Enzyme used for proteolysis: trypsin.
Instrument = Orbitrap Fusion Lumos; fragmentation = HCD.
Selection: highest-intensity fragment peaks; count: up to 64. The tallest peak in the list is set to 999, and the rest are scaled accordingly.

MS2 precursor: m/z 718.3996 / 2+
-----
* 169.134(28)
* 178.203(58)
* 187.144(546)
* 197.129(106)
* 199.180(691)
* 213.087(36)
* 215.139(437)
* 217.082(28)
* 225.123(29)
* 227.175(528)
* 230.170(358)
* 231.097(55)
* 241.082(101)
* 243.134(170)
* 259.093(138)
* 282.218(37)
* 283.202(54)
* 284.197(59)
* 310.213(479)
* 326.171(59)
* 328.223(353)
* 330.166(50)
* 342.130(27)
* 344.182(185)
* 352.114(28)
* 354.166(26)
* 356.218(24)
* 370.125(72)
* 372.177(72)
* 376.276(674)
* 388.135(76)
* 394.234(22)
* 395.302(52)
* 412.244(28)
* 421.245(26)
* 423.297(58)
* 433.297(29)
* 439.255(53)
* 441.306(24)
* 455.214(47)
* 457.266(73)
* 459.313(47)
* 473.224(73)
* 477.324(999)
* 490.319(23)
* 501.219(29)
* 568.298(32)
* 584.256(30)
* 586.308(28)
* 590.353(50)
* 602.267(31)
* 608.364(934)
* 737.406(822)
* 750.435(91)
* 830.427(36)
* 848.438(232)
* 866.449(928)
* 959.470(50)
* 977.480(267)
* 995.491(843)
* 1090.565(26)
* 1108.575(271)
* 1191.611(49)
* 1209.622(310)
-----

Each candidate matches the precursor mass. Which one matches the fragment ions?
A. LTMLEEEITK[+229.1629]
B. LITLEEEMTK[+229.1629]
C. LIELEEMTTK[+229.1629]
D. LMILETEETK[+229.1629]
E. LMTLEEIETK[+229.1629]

Choice B (LITLEEEMTK[+229.1629]).

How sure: near certain
Identified fragments:
internal IT-CO 187.144
internal IT-H2O 197.129
a_2+ 199.180
internal IT 215.139
internal LE-H2O 225.123
b_2+ 227.175
whole tag 230.170
internal EE-CO 231.097
internal EE-H2O 241.082
internal LE 243.134
internal EE 259.093
b_3-H2O+ 310.213
internal TLE-H2O 326.171
b_3+ 328.223
internal TLE 344.182
internal LEE-H2O 354.166
internal EEE-H2O 370.125
internal LEE 372.177
y_1+ 376.276
internal EEE 388.135
b_4-H2O+ 423.297
b_4+ 441.306
internal ITLE 457.266
y_2-H2O+ 459.313
internal TLEE 473.224
y_2+ 477.324
internal LEEE 501.219
y_3-H2O+ 590.353
y_3+ 608.364
y_4+ 737.406
y_5-H2O+ 848.438
y_5+ 866.449
b_8+ 959.470
y_6-H2O+ 977.480
y_6+ 995.491
y_7-H2O+ 1090.565
y_7+ 1108.575
y_8-H2O+ 1191.611
y_8+ 1209.622